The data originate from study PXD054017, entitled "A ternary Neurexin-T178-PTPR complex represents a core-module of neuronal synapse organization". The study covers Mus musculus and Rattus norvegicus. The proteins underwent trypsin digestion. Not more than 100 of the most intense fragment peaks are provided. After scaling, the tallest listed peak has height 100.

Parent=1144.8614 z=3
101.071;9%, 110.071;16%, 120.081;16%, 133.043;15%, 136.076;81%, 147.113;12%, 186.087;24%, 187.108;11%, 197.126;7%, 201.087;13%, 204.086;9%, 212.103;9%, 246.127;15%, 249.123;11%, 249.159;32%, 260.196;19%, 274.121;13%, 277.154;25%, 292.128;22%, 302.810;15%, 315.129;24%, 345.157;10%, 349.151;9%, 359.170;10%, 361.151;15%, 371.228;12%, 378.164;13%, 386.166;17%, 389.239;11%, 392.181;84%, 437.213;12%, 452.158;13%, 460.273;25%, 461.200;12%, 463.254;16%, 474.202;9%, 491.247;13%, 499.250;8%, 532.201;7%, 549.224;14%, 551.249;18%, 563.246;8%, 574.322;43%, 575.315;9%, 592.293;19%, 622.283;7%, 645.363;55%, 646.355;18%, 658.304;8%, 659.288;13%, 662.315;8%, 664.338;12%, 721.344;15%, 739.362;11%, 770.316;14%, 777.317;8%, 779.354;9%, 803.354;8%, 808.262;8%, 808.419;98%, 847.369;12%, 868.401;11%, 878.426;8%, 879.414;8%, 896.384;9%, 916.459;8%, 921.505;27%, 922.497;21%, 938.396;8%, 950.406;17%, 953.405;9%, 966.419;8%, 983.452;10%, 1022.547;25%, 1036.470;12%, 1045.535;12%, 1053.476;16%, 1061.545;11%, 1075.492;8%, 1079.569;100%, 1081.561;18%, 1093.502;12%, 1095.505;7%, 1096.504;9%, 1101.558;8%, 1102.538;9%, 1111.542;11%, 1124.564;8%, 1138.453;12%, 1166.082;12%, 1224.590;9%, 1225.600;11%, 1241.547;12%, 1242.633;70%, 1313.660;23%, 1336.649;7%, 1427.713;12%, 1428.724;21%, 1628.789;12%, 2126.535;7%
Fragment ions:
Imm-Q	101.071
Imm-F	120.081
Imm-C(cam)	133.043
Imm-Y	136.076
y1	147.113
internal NA	186.087
internal AE	201.087
internal C[+57.0215]I-CO	246.127
internal TF	249.123
a2	249.159
y2	260.196
internal C[+57.0215]I	274.121
b2	277.154
internal YQ	292.128
internal ENA	315.129
internal C[+57.0215]IA	345.157
internal NAY	349.151
y3-H2O	371.228
internal YDV	378.164
internal AENA	386.166
y3	389.239
b3	392.181
internal YQC[+57.0215]	452.158
y4	460.273
a4	463.254
internal C[+57.0215]IAE	474.202
b4	491.247
y5	574.322
b5	592.293
y6	645.363
b6-H2O	721.344
b6	739.362
y7	808.419
b7	868.401
y8	921.505
y9	1022.547
b9-NH3	1036.470
b9	1053.476
y10-H2O	1061.545
y10	1079.569
y19^2+	1096.504
y11-NH3	1225.600
b11	1241.547
y11	1242.633
y12	1313.660
y13	1427.713
y13 isotope	1428.724
Plausible peptides:
1. LYDVTFENAGMYQC[+57.0215]IAENAYGTIYANAELK - secure
Chemical formula: C153H226N36O50S2; Cleavages seen: 21 of 29; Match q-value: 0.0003; Protein: Contactin-1 (Cntn1, Q63198); Residues: 378-407; Neutral mass: 3431.562 Da; Order not shown by the fragments: L1-Y2, N8-A9, G10-M11, Y12-E17